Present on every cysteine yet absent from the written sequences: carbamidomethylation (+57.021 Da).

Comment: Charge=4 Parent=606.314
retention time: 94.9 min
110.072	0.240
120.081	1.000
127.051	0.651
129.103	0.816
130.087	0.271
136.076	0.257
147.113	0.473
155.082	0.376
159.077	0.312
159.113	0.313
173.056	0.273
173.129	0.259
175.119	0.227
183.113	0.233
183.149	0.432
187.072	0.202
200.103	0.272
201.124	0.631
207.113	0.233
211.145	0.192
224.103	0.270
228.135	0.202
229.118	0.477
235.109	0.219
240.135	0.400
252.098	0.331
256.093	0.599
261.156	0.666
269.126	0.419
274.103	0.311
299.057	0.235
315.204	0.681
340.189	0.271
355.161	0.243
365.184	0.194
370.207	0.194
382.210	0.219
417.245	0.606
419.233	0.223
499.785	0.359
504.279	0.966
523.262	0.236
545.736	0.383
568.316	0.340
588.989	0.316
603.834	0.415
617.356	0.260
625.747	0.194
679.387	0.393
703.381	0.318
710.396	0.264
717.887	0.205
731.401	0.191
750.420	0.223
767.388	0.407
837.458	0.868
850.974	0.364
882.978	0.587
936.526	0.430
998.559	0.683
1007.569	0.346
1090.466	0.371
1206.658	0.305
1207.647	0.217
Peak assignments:
y1+ 147.113
y3+ 261.156
y5+ 417.245
y6+ 504.279
y7+ 617.356
y8+ 731.401
y11+ 998.559
y11++ 499.785
y13+ 1206.658
y13++ 603.834
y18++ 882.978
y18+++ 588.989
b2+ 173.056
y1-H2O+ 129.103
y1-NH3+ 130.087
y18-CH4SO++ 850.974
int(DAS-H2O) 256.093
int(DAS) 274.103
int(PGLN) 382.210
immonium H 110.072
Candidates:
1. GDLDASVPSM(+15.99)KVHAPGLNLSGVGGK, high, 90%
Modifications: oxidation on M10
Calculated monoisotopic mass: 2421.2322 Da
Bond coverage: 10 of 24
Species: Homo sapiens

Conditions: The sample is from Homo sapiens. The peptides come from proteins digested with trypsin. Fragmentation technique: HCD.